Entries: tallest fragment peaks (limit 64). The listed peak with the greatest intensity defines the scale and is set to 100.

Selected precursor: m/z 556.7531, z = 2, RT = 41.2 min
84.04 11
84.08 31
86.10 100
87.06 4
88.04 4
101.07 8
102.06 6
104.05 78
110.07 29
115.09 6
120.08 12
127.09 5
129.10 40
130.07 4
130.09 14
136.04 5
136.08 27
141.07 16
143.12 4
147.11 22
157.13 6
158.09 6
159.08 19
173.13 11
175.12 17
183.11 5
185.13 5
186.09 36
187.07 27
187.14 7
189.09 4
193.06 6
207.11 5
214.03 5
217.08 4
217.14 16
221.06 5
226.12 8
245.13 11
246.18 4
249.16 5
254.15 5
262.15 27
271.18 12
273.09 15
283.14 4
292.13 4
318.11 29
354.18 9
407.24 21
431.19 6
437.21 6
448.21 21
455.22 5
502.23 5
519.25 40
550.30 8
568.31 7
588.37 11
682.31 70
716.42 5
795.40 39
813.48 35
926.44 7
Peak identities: 175.12 is y_1 +R, 262.15 is y_2 +S, 448.21 is y_4 +GE, 519.25 is y_5 +A, 682.31 is y_6 +Y, 795.40 is y_7 +L, 926.44 is y_8 +M, 187.07 is b_2 +DA, 318.11 is b_3 +M, 431.19 is b_4 +L, 158.09 is y_1-NH3, 88.04 is a_1, 159.08 is a_2, 189.09 is internal-ES-CO, 217.08 is internal-ES, 292.13 is internal-YAG, 84.04 is E-H2O immonium, 86.10 is L/I immonium, 102.06 is E immonium, 104.05 is M immonium, 136.08 is Y immonium
Assignment: DAMLYAGESR, 0.90
Modifications: none; Elemental formula: C46H73N13O17S; Calculated mass: 1111.4968 Da; Precursor error: -4.6 ppm; Matched intensity: 53%; Backbone bonds with an ion: 7 of 9; Protein: Clathrin heavy chain (DPMN_010657, A0A9D4N2J7); Position in protein: 838-847; Taxon: Dreissena polymorpha; Order not shown by the fragments: D1-A2, G7-E8

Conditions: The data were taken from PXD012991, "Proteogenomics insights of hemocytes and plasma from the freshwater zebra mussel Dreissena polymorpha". Sample species: Dreissena polymorpha. Proteins were subjected to digestion with trypsin. Spectra from Q Exactive.